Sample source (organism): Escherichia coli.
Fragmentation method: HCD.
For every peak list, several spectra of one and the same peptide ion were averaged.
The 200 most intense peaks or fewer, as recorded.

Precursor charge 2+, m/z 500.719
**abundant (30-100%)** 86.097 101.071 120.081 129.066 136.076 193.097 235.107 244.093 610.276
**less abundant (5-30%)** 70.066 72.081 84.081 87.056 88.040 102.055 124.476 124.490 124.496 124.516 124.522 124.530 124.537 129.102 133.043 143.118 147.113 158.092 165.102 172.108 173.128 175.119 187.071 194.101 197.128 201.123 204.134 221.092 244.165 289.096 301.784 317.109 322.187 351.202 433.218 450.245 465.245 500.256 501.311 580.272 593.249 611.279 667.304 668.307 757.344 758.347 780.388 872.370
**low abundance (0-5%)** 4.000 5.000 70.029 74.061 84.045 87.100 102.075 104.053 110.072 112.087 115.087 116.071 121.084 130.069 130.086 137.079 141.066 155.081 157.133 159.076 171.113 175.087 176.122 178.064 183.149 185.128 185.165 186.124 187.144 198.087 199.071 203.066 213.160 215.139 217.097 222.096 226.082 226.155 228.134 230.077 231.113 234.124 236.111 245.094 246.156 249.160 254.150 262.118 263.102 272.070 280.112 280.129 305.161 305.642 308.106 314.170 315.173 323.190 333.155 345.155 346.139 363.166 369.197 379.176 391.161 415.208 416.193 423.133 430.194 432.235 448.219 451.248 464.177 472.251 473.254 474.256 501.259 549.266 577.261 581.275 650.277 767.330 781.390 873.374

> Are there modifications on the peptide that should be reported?
Modified: yes (carbamidomethylation on C5).

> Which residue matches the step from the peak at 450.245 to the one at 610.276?
For a gap of 160.031, the match is cysteine (C) with carbamidomethylation, with residue mass 160.031.

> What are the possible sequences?
1. GADFC[Carbamidomethyl]QFR (confidence 99%)

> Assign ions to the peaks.
- 84.05: imm Q-NH3
- 88.04: imm D
- 101.07: a2
- 102.08: a2 13C
- 112.09: imm R-NH3
- 120.08: imm F
- 121.08: imm F 13C
- 129.07: b2
- 130.07: b2 13C
- 133.04: imm C(cam)
- 158.09: y1-NH3
- 175.12: y1
- 176.12: y1 13C
- 226.08: b3-H2O
- 244.09: b3
- 245.09: b3 13C
- 305.16: y2-NH3
- 305.64: y4^2
- 322.19: y2
- 323.19: y2 13C
- 363.17: a4
- 379.18: y5^2
- 391.16: b4
- 423.13: internal DFC[Carbamidomethyl]
- 432.24: y3-H2O
- 433.22: y3-NH3
- 450.25: y3
- 451.25: y3 13C
- 593.25: y4-NH3
- 610.28: y4
- 611.28: y4 13C
- 757.34: y5
- 758.35: y5 13C
- 872.37: y6
- 873.37: y6 13C

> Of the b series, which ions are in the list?
b2, b3 and b4.

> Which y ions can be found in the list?
y1, y2, y3, y4, y5 and y6.

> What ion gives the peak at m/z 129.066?
You are looking at b2 at m/z 129.066, which corresponds to the first 2 residues (GA), charge 1+.